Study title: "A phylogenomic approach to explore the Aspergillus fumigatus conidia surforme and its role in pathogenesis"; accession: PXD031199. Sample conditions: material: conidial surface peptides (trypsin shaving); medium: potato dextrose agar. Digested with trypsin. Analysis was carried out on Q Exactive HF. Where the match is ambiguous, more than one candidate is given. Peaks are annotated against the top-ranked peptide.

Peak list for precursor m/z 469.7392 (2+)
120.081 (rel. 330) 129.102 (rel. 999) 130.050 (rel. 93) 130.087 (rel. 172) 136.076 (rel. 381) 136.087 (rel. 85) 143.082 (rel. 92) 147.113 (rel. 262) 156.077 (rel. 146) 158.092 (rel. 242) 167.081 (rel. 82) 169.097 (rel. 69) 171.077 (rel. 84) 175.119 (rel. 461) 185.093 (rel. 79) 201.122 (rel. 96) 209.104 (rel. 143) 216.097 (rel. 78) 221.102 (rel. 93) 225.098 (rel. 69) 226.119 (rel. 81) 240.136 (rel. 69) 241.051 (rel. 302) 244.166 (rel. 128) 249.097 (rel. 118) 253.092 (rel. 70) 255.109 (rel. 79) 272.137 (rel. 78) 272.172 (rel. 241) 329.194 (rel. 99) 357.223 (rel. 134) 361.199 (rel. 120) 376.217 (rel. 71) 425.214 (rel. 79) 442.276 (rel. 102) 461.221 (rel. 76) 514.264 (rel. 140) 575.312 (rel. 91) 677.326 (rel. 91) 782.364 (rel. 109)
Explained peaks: 175.12 y1 | 425.21 y3 | 782.36 y6 | 272.14 b2 | 514.26 b4 | 677.33 b5 | 158.09 y1-NH3 | 255.11 b2-NH3 | 357.22 a3 | 461.22 p-NH3 2+ | 136.08 Imm-Y
Candidates: {"RDIEYSR": "high"}
Modified residues: none
Chemical formula: C39H63N13O14
Calculated monoisotopic mass: 937.4617 Da
Precursor mass error: +2.2 ppm
Intensity explained: 30%
Bond coverage: 5 of 6
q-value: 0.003
Observed mass: 937.464 Da
Termini: one end was not made by the enzyme
Stretches of unproven order: I3-E4